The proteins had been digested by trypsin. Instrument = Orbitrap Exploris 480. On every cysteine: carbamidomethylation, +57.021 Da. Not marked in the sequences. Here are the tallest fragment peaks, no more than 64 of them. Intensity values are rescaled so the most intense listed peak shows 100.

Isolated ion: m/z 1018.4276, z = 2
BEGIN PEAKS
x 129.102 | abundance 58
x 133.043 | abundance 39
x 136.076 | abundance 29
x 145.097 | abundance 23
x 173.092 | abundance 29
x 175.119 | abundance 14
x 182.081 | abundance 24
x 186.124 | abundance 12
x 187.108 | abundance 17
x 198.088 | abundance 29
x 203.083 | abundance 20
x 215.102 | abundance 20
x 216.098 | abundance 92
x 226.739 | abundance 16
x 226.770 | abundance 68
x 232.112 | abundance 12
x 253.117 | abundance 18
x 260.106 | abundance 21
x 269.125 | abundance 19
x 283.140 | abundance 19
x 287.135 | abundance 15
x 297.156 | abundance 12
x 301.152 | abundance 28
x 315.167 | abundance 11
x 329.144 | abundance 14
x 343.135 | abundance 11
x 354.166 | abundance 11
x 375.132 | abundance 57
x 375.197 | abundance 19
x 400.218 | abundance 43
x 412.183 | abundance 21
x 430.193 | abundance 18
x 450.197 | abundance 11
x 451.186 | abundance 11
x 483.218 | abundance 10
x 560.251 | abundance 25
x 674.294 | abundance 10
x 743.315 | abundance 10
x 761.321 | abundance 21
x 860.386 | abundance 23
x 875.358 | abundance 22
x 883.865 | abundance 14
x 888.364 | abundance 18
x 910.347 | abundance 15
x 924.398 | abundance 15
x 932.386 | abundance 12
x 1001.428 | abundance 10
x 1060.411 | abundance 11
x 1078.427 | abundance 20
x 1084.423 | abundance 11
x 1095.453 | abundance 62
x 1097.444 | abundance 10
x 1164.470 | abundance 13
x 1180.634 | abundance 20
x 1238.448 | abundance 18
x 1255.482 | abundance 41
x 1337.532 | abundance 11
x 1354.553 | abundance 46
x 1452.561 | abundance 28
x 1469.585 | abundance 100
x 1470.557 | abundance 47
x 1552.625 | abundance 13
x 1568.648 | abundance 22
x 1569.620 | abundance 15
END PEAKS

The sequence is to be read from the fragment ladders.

In neutral form, the 2+ precursor at m/z 1018.4276 has a mass of 2034.841 Da.

The y series is read from the C-terminus and starts from water plus a proton (19.018):
y1 182.081: +163.063 = Y
y2 253.117: +71.036 = A
y3 354.166: +101.049 = T
What remains between the final y ion and the whole peptide (MH+)? 1681.68 = a gap, left open

Beginning at a proton (1.007), read the b ions from the N-terminus:
b ion 301.152: +300.145 = a gap, left open
b ion 400.218: +99.066 = V
b ion 560.251: +160.033 = C(+57.02)
b ion 674.294: +114.043 = N
b ion 761.321: +87.027 = S
b ion 875.358: +114.037 = N
b ion 932.386: +57.028 = G
b ion 1095.453: +163.067 = Y
b ion 1255.482: +160.029 = C(+57.02)
b ion 1354.553: +99.071 = V
b ion 1469.585: +115.032 = D
b ion 1568.648: +99.063 = V

Between the cleavages of b 1568.648 and y 354.166, by the precursor mass: 114.04 = N

From these steps alone: [gap 300.145]VCNSNGYCVDVNTAY.

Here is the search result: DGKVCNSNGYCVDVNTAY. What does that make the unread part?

300.145 = DGK (calculated 300.143)
The whole peptide comes to 2034.841 Da, against 2034.841 measured.

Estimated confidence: 99%
Annotated peaks: 182.081 y(1), 253.117 y(2), 354.166 y(3), 301.152 b(3), 400.218 b(4), 560.251 b(5), 674.294 b(6), 761.321 b(7), 875.358 b(8), 932.386 b(9), 1095.453 b(10), 1255.482 b(11), 1354.553 b(12), 1469.585 b(13), 1568.648 b(14), 450.197 y(4)-18, 451.186 y(4)-17, 283.140 b(3)-18, 743.315 b(7)-18, 1078.427 b(10)-17, 1238.448 b(11)-17, 1337.532 b(12)-17, 1452.561 b(13)-17, 883.865 b(16)-17^2, 145.097 internal TA-28, 173.092 internal TA, 186.124 internal GK, 187.108 internal VD-28, 198.088 internal NT-18, 215.102 internal VD, 216.098 internal NT, 232.112 internal VC-28, 260.106 internal VC, 269.125 internal NTA-18, 287.135 internal NTA, 297.156 internal VNT-18, 315.167 internal VNT, 329.144 internal DVN, 375.132 internal CVD, 430.193 internal DVNT, 133.043 immonium C(cam), 136.076 immonium Y